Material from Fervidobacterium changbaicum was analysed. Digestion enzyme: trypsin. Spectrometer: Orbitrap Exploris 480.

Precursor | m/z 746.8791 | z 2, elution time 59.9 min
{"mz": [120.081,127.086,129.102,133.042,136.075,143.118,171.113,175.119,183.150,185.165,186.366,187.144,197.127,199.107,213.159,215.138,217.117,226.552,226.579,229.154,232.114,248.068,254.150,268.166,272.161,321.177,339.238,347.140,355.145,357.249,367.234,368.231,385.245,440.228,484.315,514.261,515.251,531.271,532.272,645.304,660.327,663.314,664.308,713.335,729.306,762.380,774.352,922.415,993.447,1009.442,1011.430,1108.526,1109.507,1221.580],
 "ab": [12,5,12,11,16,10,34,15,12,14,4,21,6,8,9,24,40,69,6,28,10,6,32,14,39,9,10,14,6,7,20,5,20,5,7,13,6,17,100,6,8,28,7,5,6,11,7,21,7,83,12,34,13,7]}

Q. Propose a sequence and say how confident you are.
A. VATLVSC[Carbamidomethyl]VMPNSSK (99%)

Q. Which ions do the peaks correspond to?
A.
- y1-H2O, 129.10
- imm(C(cam)), 133.04
- a2, 143.12
- b2, 171.11
- internal LV-CO, 185.17
- internal TL-CO, 187.14
- internal TL-H2O, 197.13
- internal LV, 213.16
- internal TL, 215.14
- y2-NH3, 217.12
- internal SC[Carbamidomethyl], 248.07
- b3-H2O, 254.15
- b3, 272.16
- y3, 321.18
- internal VSC[Carbamidomethyl], 347.14
- a4, 357.25
- b4-H2O, 367.23
- b4, 385.25
- b5, 484.32
- y5-H2O, 514.26
- y5-NH3, 515.25
- y5, 532.27
- y6-H2O, 645.30
- y6, 663.31
- y7, 762.38
- y8, 922.42
- y9, 1009.44
- y10, 1108.53